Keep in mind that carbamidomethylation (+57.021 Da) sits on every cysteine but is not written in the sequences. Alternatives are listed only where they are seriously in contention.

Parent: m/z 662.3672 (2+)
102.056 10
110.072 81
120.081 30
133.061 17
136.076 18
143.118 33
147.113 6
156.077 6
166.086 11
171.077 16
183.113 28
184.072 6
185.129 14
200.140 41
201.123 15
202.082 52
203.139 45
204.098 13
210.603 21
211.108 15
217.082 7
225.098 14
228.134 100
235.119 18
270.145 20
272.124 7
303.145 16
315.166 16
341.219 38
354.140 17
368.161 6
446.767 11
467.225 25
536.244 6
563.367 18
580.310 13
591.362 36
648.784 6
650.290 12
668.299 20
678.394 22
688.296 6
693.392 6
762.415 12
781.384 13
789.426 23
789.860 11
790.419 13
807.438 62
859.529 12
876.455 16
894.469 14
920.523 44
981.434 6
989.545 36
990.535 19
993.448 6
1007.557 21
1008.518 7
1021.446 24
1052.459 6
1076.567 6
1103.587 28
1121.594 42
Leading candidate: LNLIHSEISNLA - very strong
PTMs: none
Calculated mass: 1322.7194 Da
Intensity explained: 65%
Bond coverage: 8 of 11
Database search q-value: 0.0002
Observed mass: 1322.720 Da
Termini: one end was not made by the enzyme
Fragment matches:
m/z 203.139: y2 +LA
m/z 228.134: b2 +LN
m/z 341.219: b3 +L
m/z 591.362: b5 +IH
m/z 678.394: b6 +S
m/z 807.438: b7 +E
m/z 920.523: b8 +I
m/z 1007.557: b9 +S
m/z 1121.594: b10 +N
m/z 185.129: y2-H2O
m/z 211.108: b2-NH3
m/z 789.426: b7-H2O
m/z 989.545: b9-H2O
m/z 990.535: b9-NH3
m/z 1103.587: b10-H2O
m/z 200.140: a2
m/z 563.367: a5
m/z 183.113: int(IS-H2O)
m/z 184.072: int(SN-H2O)
m/z 201.123: int(IS)
m/z 202.082: int(SN)
m/z 217.082: int(SE)
m/z 225.098: int(HS)
m/z 315.166: int(ISN)
m/z 354.140: int(HSE)
m/z 467.225: int(IHSE)
m/z 102.056: E immonium
m/z 110.072: H immonium

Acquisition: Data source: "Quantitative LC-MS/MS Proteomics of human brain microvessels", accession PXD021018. organism=Homo sapiens. Experimental condition: material: brain microvessels; extract: tryptic peptides (FASP). The proteins had been digested by trypsin. Acquisition details: instrument Q Exactive HF, fragmentation HCD.